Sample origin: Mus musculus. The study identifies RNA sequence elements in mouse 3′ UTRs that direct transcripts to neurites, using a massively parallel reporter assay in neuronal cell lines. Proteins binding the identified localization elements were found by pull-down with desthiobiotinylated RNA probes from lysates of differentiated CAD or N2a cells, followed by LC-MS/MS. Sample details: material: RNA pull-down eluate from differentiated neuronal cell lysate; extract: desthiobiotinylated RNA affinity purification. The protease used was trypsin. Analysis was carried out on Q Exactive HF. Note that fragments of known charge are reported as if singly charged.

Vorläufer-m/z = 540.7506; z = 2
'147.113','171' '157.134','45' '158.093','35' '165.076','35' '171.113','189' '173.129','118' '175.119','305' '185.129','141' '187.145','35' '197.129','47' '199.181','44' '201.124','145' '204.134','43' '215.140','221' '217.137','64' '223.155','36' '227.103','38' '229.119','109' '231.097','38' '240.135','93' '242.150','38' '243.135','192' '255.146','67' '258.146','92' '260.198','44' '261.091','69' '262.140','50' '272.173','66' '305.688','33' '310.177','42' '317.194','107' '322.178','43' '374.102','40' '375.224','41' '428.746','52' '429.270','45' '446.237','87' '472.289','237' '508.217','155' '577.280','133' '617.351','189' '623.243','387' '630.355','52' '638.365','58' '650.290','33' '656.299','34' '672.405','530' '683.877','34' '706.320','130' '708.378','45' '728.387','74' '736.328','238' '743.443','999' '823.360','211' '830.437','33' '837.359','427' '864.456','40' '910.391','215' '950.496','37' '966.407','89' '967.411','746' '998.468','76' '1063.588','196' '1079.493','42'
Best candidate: LGSSLDW[Dioxidation]DR (strong, 90%)
Modifications: dioxidation on W7; Molecular formula: C45H69N13O18; Calculated mass: 1079.4884 Da
Peak annotations:
158.093,y1-NH3
171.113,b2
175.119,y1
240.135,b3-H2O
258.146,b3
508.217,y3
623.243,y4
736.328,y5
823.360,y6
910.391,y7
967.411,y8